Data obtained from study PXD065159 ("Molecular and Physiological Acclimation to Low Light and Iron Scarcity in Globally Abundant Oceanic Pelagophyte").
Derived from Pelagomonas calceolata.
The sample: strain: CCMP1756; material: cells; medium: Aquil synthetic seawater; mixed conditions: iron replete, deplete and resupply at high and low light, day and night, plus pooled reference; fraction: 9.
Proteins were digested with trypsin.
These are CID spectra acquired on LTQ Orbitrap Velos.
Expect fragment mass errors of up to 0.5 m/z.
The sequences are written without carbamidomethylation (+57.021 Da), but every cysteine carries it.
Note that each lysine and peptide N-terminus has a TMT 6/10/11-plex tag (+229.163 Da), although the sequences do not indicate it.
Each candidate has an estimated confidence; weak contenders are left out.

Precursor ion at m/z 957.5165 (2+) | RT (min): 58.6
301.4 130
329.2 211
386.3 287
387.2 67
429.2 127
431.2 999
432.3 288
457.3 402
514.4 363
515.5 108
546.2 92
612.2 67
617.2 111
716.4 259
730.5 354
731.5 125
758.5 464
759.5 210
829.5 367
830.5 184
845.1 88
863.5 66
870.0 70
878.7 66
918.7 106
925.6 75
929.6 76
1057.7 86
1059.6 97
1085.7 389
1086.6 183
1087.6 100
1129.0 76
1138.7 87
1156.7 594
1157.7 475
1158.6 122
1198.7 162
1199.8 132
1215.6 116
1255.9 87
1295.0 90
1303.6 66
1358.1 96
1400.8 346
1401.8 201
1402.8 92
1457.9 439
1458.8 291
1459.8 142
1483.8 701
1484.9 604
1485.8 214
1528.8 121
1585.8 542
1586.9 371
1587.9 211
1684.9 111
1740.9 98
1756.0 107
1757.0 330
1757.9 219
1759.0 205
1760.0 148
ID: VGAGPFPTELGLDAGAGR, 0.99
PTMs: only the fixed ones | Precursor mass error: -1.3 ppm | Backbone bonds with an ion: 12 of 17 | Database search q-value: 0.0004 | Observed mass: 1913.018 Da | Residues the ladder does not order: T8-E9, A14-R18
Fragment matches:
y5+	431.2
y6+ +D	546.2
y8+ +GL	716.4
y9+ +L	829.5
y11+ +TE	1059.6
y12+ +P	1156.7
y13+ +F	1303.6
y14+ +P	1400.8
y15+ +G	1457.9
y16+ +A	1528.8
y17+ +G	1585.8
b1+ +V	329.2
b2+ +G	386.3
b3+ +A	457.3
b4+ +G	514.4
b6+ +PF	758.5
b9+ +PTE	1085.7
b10+ +L	1198.7
b11+ +G	1255.9
b13+ +LD	1483.8
y12-H2O+	1138.7
a1+	301.4
a3+	429.2
a6+	730.5
a9+	1057.7
b2+ iso1	387.2
y5+ iso1	432.3
b4+ iso1	515.5
b6+ iso1	759.5
y9+ iso1	830.5
b9+ iso1	1086.6
y12+ iso1	1157.7
b10+ iso1	1199.8
y14+ iso1	1401.8
y15+ iso1	1458.8
b13+ iso1	1484.9
y17+ iso1	1586.9